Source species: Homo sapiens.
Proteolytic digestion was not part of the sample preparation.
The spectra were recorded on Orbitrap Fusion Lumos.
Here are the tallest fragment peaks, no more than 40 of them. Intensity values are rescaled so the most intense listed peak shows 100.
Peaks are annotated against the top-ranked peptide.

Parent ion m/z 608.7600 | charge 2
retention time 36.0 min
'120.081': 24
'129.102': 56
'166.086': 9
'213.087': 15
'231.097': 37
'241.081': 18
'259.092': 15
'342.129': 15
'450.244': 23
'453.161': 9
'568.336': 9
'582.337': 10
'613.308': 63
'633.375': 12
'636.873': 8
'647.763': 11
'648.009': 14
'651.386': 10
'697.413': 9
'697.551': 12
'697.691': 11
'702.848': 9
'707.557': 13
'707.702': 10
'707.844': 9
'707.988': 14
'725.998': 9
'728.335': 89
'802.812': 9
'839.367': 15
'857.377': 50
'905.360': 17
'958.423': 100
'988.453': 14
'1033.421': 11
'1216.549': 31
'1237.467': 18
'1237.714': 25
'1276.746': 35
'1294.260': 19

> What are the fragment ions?
166.086 y1, 450.244 y3, 613.308 y4, 728.335 y5, 857.377 y6, 958.423 y7, 259.092 b2, 839.367 y6-H2O, 241.081 b2-H2O, 342.129 b3-H2O, 905.360 b7-H2O, 1033.421 b8-H2O, 231.097 a2, 120.081 imm(F)

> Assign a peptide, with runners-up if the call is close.
EETEDYRQF, 99%

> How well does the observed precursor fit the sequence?
From the calculated m/z, 608.7595, an error of +0.9 ppm follows.

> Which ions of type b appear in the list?
b2.

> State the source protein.
Bcl-2-associated transcription factor 1 (BCLAF1, Q9NYF8), residues 403 to 411.

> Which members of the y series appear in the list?
y1, y3, y4, y5, y6 and y7.